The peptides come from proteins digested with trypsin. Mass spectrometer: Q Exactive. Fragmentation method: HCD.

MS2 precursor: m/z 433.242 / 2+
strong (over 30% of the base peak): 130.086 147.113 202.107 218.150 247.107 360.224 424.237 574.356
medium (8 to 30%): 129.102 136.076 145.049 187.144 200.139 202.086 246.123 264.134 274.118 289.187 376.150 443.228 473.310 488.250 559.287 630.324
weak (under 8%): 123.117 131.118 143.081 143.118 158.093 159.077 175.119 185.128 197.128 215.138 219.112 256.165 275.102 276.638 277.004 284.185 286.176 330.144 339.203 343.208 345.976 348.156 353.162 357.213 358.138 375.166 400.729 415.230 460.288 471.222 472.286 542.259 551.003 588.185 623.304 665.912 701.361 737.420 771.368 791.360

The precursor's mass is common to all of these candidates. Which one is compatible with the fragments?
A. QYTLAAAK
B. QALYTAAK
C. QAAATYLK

QYTLAAAK, option A. Matched b and y ions by option: 7 for A, 4 for B and 3 for C.

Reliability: confident
Annotation: y1 +K (147.113), y2 +A (218.150), y3 +A (289.187), y4 +A (360.224), y5 +L (473.310), y6 +T (574.356), y7 +Y (737.420), y1-H2O (129.102), y1-NH3 (130.086), y2-H2O (200.139), b2-H2O (274.118), b2-NH3 (275.102), b3-H2O (375.166), b3-NH3 (376.150), b4-H2O (488.250), b5-H2O (559.287), b6-H2O (630.324), b7-H2O (701.361), a2 (264.134), p-H2O^2 (424.237), internal AA (143.081), internal LA (185.128), internal TL-CO (187.144), internal TL-H2O (197.128), internal TL (215.138), internal LAA (256.165), internal TLA (286.176), internal TLAA (357.213), imm Y (136.076)